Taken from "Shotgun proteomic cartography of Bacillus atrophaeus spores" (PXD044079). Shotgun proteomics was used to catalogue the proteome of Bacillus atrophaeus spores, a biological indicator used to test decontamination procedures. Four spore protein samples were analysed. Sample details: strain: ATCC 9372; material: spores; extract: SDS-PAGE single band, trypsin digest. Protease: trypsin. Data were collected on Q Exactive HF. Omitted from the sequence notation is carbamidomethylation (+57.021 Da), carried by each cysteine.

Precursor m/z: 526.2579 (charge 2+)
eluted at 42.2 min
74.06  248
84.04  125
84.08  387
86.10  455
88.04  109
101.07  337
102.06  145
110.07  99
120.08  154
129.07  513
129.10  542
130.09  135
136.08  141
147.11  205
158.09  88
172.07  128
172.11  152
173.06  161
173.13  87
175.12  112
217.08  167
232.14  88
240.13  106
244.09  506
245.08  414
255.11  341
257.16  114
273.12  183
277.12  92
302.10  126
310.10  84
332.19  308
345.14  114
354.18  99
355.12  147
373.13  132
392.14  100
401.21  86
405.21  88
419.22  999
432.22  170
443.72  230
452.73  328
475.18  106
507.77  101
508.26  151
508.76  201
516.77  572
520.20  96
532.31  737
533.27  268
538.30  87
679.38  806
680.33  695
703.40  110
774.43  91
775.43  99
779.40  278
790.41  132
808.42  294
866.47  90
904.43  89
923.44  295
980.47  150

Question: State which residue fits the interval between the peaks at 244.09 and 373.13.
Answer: The gap comes to 129.04. The residue that fits is glutamate (E), residue mass 129.04.

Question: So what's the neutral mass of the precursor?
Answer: 1050.501 Da, calculated as (m/z − 1.00728) × 2.

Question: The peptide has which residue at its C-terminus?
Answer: Lysine (K)

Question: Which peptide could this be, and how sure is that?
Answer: AGDEFISGQK (prob. 99%)

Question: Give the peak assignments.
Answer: imm. E-H2O 84.04, imm. K-NH3 84.08, imm. L/I 86.10, imm. D 88.04, a2 101.07, imm. E 102.06, imm. F 120.08, b2 129.07, y1-H2O 129.10, y1-NH3 130.09, y1 147.11, int GD 173.06, int DE-CO 217.08, b3 244.09, int DE 245.08, int SGQ-H2O 255.11, y2-H2O 257.16, int SGQ 273.12, int EF 277.12, int GDE 302.10, y3 332.19, a4 345.14, b4 373.13, y4-H2O 401.21, int FISG 405.21, y4 419.22, b5 520.20, y5 532.31, y6 679.38, y7-H2O 790.41, y7 808.42, y8 923.44, y9 980.47

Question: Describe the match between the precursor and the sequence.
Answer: Taking 526.2564 as the calculated m/z, the error equals +2.9 ppm.

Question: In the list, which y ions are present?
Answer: y1, y3, y4, y5, y6, y7, y8 and y9.